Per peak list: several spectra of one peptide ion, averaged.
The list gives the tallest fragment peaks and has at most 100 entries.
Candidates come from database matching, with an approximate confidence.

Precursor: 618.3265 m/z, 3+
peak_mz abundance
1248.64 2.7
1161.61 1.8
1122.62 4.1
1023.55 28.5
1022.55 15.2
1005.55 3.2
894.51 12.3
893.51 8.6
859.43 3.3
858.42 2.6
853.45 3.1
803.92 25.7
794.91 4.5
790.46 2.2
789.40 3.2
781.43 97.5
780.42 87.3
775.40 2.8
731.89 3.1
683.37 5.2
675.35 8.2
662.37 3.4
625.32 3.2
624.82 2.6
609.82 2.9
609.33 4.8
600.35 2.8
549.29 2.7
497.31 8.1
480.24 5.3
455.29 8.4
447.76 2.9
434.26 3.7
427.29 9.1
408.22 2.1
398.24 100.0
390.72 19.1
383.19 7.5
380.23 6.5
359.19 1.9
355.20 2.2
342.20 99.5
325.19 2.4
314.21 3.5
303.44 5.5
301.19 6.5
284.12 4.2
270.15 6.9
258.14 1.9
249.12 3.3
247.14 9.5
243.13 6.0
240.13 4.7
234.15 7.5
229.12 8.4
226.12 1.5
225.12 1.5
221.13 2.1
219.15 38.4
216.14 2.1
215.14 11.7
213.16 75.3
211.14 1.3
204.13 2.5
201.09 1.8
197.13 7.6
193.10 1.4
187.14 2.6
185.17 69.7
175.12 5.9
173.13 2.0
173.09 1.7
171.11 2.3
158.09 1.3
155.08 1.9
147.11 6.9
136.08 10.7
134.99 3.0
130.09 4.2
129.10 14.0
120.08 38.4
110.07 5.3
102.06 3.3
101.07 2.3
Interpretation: FVGSLTSDQQKLDSLSK (99%)
PTMs: none | Molecular formula: C80H133N21O29 | Matched intensity: 19% | Source protein: DNA-binding transcriptional activator EvgA (evgA, P0ACZ4) | Residues: 130-146 | Species: Escherichia coli | Stretches of unproven order: D8-Q10, S14-L15
Ion assignments:
120.08	immonium F
219.15	a2
803.92	y15++
129.10	y1-H2O
247.14	b2
675.35	y12++
234.15	y2
147.11	y1
794.91	y15-H2O++
130.09	y1-NH3
434.26	y4
662.37	y6
625.32	y11++ 13C
731.89	y13++
853.45	y16++
775.40	y14++
1248.64	y11
549.29	y5
624.82	y11++
101.07	immonium Q
790.46	y7
1161.61	y10

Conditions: Organism of origin: Escherichia coli. The spectra were recorded with HCD fragmentation.